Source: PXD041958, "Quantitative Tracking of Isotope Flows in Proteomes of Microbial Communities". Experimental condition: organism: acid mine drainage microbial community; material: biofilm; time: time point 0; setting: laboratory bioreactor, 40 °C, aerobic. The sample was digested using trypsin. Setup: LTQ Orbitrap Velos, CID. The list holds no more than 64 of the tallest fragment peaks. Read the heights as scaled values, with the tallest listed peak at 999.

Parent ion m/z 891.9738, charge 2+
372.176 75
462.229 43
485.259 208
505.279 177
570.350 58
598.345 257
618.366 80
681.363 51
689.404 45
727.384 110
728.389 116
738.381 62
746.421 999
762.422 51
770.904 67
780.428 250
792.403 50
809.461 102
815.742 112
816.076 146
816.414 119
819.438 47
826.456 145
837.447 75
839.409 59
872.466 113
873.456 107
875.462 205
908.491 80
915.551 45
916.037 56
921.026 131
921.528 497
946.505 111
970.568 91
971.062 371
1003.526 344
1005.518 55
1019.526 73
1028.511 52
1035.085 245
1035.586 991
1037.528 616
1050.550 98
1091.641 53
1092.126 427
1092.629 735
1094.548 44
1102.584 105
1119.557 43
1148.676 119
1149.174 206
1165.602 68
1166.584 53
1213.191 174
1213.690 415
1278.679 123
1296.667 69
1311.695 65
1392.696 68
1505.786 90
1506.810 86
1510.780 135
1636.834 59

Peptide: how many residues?
It has 17 residues.

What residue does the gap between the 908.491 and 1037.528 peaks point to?
They sit 129.037 apart, and that matches glutamate (E) (residue mass 129.043).

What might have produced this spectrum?
GIFSYLVGAEGALNIMK
Reliability: secure, 99%
Other candidates: nothing close

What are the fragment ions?
505.279 = y(4), 618.366 = y(5), 681.363 = b(6), 689.404 = y(6), 746.421 = y(7), 762.422 = b(7)-H2O, 780.428 = b(7), 819.438 = b(8)-H2O, 837.447 = b(8), 875.462 = y(8), 908.491 = b(9), 946.505 = y(9), 1003.526 = y(10), 1019.526 = b(10)-H2O, 1037.528 = b(10), 1094.548 = b(11), 1102.584 = y(11), 1165.602 = b(12), 1278.679 = b(13), 1392.696 = b(14), 1505.786 = b(15), 1636.834 = b(16)